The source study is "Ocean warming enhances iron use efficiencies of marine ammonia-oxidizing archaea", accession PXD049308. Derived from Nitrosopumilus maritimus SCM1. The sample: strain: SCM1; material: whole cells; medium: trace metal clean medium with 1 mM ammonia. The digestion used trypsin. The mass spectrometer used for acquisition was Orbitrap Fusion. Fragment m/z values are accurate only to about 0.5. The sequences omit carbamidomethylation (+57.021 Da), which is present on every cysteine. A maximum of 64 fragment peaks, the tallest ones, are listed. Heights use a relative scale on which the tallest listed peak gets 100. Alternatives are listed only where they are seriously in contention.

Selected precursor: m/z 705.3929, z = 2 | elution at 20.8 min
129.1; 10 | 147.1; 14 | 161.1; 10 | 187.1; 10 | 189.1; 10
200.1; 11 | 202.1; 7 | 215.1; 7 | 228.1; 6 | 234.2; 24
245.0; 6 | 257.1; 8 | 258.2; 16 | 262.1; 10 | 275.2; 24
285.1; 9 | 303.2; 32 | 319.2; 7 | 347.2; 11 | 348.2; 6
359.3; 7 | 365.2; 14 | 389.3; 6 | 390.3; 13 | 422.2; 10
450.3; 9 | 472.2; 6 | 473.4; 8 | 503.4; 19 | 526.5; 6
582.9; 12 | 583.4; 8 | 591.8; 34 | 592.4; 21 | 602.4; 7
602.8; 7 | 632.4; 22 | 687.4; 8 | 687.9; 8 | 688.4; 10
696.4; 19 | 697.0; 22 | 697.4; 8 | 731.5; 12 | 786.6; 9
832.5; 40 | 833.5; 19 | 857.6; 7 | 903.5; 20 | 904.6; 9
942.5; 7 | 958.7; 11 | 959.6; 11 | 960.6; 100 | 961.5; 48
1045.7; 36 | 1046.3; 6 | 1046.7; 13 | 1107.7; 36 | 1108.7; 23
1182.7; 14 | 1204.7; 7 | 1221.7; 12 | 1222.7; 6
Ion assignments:
mz,ion
147.1,y1
303.2,y3
473.4,y5
602.4,y6
786.6,y8
857.6,y9
958.7,y10
1045.7,y11
1182.7,y12
591.8,y12^2
228.1,b2
365.2,b3
1107.7,b11
632.4,b13^2
129.1,y1-H2O
285.1,y3-H2O
347.2,b3-H2O
200.1,a2
582.9,b12^2 or y12-H2O^2
696.4,precursor-H2O^2
1108.7,b11 iso1
Call: NLHSTAALEGLGVK
ID confidence: secure
Alternatives: none in contention
Mods: none
Molecular formula: C61H104N18O20
Theoretical neutral mass: 1408.7674 Da
Bonds covered: 9 of 13
Protein: Lysine biosynthesis enzyme LysX (Nmar_1295, A9A1L2)
Position in protein: 62-75
Precursor neutral mass: 1408.771 Da
Order not fixed by the main ion series: N1-L2, A7-L8, G10-L11, G12-V13